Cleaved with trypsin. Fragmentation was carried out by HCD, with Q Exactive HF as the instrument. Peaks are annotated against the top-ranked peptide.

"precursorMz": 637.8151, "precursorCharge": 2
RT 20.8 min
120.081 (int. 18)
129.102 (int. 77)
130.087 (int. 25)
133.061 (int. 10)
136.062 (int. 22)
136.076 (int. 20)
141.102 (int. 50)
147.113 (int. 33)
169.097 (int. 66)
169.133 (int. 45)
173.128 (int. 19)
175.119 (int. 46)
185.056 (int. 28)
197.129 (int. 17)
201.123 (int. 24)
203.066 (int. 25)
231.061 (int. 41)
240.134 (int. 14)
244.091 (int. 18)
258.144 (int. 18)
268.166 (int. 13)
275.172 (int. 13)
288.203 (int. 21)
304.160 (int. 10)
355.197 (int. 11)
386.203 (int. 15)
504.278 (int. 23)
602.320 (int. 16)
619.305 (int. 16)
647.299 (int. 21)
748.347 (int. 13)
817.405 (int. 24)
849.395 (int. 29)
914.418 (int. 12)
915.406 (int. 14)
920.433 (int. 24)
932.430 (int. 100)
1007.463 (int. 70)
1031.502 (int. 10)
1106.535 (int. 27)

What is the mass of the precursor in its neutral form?
Neutral mass = 2 × (m/z − 1.00728) = 1273.616 Da.

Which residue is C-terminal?
Arginine (R).

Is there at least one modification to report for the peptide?
Nope.

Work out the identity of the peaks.
y1 = 175.12, y2 = 288.20, y4 = 504.28, y5 = 619.31, y6 = 748.35, y7 = 849.40, y8 = 920.43, y9 = 1007.46, y10 = 1106.54, b2 = 169.10, b3 = 268.17, b4 = 355.20, a2 = 141.10, VSA-H2O internal = 240.13, VSA internal = 258.14

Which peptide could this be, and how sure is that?
1. APVSATEDSEIR [0.99]